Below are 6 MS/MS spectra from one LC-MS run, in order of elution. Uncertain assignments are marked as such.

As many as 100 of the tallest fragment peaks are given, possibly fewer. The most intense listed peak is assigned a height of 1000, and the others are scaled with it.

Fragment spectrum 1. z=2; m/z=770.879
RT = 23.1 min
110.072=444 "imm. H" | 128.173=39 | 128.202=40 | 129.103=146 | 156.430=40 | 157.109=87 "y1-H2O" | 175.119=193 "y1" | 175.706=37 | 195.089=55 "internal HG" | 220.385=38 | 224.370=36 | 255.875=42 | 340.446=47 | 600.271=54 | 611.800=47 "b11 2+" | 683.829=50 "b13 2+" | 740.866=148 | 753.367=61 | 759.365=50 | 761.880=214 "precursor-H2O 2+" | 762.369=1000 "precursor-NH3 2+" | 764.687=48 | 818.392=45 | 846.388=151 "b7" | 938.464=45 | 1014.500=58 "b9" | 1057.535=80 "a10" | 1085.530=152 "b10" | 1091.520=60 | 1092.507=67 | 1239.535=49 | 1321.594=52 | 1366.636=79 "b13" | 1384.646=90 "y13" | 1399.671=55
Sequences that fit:
1. RWNFQGGPAAHGSR 90%
Protein's organism: Helicobacter pylori

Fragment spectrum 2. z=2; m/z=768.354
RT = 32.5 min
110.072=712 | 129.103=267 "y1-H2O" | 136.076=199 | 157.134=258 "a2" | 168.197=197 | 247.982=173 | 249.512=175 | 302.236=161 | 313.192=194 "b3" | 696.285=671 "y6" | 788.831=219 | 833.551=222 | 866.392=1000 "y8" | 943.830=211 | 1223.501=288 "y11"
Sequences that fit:
1. IAQNNEGLSSMEDK 60%
2. anything else 40%

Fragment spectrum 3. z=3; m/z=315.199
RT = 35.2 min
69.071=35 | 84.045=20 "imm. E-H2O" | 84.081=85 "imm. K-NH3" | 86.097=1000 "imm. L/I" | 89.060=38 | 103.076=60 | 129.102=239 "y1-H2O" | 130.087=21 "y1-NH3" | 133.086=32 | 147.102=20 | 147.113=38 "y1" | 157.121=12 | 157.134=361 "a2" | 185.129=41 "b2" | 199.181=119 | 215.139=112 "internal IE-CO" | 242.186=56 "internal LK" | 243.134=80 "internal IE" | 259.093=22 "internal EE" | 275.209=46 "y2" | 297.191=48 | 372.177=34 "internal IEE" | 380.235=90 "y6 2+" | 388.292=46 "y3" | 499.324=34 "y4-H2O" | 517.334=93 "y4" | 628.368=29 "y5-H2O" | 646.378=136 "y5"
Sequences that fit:
1. ALIEELKK 99%

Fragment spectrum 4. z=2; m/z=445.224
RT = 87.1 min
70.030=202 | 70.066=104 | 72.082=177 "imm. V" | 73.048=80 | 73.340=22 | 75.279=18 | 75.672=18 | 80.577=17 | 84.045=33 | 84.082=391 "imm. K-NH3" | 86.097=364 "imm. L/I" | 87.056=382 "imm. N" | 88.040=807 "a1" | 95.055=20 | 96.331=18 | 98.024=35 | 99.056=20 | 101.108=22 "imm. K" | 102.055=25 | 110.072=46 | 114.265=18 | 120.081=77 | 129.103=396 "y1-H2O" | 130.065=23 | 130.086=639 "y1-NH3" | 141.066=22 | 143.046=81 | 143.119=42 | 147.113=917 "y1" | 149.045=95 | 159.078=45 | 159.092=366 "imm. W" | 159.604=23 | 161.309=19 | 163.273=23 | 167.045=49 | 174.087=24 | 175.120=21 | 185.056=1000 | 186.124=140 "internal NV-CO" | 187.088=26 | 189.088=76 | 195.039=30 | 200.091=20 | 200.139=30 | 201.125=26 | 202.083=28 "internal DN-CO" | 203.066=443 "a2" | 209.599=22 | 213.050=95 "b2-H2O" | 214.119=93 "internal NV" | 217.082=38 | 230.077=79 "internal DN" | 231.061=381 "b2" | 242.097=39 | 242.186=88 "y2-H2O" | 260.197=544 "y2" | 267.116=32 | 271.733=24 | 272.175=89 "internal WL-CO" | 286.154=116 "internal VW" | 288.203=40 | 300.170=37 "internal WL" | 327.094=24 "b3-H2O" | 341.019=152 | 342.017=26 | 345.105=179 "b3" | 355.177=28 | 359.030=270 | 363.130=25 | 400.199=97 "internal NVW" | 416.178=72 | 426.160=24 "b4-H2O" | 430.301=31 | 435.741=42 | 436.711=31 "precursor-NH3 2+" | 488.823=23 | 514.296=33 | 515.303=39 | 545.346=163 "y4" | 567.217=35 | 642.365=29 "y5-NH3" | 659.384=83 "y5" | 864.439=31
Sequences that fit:
1. DDNVWLK 85%
2. anything else 15%

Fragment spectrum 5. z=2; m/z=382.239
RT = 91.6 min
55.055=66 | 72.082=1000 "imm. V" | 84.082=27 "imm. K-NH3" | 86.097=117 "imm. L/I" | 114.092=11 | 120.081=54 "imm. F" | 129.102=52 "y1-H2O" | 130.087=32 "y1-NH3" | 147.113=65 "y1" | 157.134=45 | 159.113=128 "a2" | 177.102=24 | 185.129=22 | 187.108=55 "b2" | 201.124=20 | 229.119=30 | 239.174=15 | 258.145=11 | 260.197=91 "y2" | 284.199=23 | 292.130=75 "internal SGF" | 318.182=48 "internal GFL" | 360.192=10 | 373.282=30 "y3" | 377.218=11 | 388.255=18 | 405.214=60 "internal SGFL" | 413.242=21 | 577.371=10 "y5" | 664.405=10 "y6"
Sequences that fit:
1. VSGFLLK 98%
Protein's organism: Helicobacter pylori

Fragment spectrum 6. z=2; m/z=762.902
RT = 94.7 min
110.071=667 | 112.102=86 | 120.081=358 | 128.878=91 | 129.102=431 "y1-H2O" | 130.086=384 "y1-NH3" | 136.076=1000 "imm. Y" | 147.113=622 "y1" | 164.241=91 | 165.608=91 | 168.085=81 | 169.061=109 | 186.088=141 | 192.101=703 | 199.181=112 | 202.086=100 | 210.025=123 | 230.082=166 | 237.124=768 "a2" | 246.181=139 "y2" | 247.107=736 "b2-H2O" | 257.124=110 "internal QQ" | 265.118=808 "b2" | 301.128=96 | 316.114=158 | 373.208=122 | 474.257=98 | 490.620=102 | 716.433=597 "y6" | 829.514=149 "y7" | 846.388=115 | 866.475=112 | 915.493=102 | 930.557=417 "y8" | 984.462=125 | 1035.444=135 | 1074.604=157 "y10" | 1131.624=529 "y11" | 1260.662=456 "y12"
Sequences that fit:
1. YTEGGSTLTQQLVK 50%
2. YTEGGSTITQQLVK 50%
Leucine and isoleucine cannot be told apart here.

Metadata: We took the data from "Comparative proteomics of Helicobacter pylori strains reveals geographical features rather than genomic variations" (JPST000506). Conditions of this sample: organism: Helicobacter pylori. The protease here was trypsin.